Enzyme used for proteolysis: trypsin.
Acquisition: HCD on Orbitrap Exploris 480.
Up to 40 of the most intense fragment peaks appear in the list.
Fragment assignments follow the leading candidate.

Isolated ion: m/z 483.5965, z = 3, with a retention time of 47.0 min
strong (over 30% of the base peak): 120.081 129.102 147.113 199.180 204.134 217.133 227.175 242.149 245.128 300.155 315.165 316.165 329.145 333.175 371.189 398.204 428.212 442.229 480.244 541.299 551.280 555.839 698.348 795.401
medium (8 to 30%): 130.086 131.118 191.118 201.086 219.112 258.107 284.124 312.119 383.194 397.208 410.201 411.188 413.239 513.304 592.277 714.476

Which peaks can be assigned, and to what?
147.11	y1 +K
204.13	y2 +G
333.18	y3 +E
480.24	y4 +F
551.28	y5 +A
698.35	y6 +F
795.40	y7 +P
398.20	y7^2
242.15	b2 +IQ
371.19	b3 +E
442.23	b4 +A
541.30	b5 +V
129.10	y1-H2O
130.09	y1-NH3
315.17	y3-H2O
513.30	a5
191.12	int(FA-CO)
201.09	int(EA)
217.13	int(PF-CO)
219.11	int(FA)
245.13	int(PF)
258.11	int(QE)
300.16	int(EAV)
316.17	int(PFA)
329.15	int(QEA)
413.24	int(EAVL)
428.21	int(QEAV)
592.28	int(PFAFE)
120.08	imm F

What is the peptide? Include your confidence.
IQEAVLPFAFEGK (confident, 99%)